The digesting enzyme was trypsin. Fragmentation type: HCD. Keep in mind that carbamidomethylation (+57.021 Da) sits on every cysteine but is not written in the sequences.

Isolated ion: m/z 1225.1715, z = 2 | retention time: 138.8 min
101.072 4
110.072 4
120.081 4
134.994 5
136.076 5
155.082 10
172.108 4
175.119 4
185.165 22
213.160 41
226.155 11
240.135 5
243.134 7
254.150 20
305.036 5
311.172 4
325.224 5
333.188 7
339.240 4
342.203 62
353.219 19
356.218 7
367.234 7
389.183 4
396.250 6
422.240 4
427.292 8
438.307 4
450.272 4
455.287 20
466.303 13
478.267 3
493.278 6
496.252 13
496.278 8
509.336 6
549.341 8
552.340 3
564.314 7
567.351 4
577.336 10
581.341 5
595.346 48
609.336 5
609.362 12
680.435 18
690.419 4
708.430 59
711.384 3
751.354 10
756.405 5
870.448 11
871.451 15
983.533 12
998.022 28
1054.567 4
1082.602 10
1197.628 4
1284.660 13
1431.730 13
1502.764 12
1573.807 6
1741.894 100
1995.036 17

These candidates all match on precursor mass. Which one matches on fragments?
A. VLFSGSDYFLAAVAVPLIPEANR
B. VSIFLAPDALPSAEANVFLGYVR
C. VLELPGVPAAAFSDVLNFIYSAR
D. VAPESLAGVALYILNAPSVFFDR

C fits best. b and y ions with a match: 2 for A, 1 for B, 24 for C and 2 for D.

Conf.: highly likely
What each peak is: 175.119 y1+ | 333.188 y3+ | 496.252 y4+ | 609.336 y5+ | 756.405 y6+ | 870.448 y7+ | 983.533 y8+ | 1082.602 y9+ | 1197.628 y10+ | 1284.660 y11+ | 1431.730 y12+ | 1502.764 y13+ | 1573.807 y14+ | 1741.894 y16+ | 871.451 y16++ | 1995.036 y19+ | 998.022 y19++ | 1054.567 y20++ | 213.160 b2+ | 342.203 b3+ | 455.287 b4+ | 552.340 b5+ | 609.362 b6+ | 708.430 b7+ | 690.419 b7-H2O+ | 185.165 a2+ | 427.292 a4+ | 680.435 a7+ | 155.082 PG internal | 240.135 PAA internal | 243.134 LE internal | 254.150 PGV internal | 311.172 PAAA internal | 356.218 LEL internal | 367.234 LPGV internal | 422.240 PGVPA internal | 493.278 PGVPAA internal | 120.081 immonium F | 136.076 immonium Y